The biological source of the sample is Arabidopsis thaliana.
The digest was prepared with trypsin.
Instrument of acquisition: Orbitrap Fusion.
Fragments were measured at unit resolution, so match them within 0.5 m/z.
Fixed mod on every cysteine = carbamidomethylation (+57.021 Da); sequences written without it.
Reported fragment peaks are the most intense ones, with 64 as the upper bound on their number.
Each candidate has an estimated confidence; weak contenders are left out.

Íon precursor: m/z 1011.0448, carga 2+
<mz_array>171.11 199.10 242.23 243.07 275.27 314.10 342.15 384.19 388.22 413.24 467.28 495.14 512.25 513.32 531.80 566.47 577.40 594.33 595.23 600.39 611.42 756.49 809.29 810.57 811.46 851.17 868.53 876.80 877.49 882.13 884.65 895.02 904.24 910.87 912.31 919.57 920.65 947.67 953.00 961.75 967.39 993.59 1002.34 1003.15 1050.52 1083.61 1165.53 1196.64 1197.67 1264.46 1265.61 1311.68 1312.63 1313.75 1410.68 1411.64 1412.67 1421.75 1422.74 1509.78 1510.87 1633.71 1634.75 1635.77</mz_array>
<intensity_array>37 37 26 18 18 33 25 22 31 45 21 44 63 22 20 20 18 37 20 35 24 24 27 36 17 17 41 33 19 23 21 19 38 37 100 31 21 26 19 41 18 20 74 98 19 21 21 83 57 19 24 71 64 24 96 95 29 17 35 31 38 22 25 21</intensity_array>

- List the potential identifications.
  VVANQVVDNYYRPDLKK (very high, 99%)

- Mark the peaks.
  912.31 → y15^2
1410.68 → y11
1411.64 → y11 iso1
1196.64 → y9
1002.34 → precursor-18^2
1311.68 → y10
1312.63 → y10 iso1
512.25 → b5
1197.67 → y9 iso1
961.75 → y16^2
199.10 → b2
594.33 → b6-17
171.11 → a2
600.39 → y5
876.80 → y14^2
1509.78 → y12
919.57 → y7
388.22 → y3
242.23 → a3
1634.75 → b14 iso1
756.49 → y6
1265.61 → b11
611.42 → b6
1633.71 → b14
384.19 → b4
513.32 → b5 iso1
920.65 → y7 iso1
275.27 → y2
1421.75 → b12